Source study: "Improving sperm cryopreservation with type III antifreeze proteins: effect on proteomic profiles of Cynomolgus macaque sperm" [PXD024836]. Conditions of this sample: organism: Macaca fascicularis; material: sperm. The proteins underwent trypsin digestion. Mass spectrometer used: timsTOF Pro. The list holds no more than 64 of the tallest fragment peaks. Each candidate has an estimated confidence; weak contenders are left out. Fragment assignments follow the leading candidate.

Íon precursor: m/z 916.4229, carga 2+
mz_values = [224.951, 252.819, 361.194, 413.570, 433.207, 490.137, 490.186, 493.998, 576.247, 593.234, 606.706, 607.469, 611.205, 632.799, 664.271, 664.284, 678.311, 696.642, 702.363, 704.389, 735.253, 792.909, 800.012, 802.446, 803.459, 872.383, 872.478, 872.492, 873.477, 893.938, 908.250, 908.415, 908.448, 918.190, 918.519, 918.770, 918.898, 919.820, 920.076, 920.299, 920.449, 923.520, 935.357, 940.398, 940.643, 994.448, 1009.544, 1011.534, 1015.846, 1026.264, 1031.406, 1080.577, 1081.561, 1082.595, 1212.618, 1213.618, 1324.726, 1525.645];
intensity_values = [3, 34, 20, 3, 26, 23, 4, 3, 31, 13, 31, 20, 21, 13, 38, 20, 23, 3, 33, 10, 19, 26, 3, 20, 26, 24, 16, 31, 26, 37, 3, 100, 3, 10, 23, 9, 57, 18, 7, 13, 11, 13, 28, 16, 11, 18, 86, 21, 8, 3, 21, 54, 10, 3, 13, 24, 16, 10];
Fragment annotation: 872.492 is y8 | 1009.544 is y9 +H | 1080.577 is y10 +A | 1324.726 is y12 +LM | 792.909 is y14++ +EM | 1031.406 is b9 | 490.137 is b4-H2O
Proposed peptide: C[Carbamidomethyl]SEMLMAHAVTQLANR (prob. 55%)
Observed mass: 1830.831 Da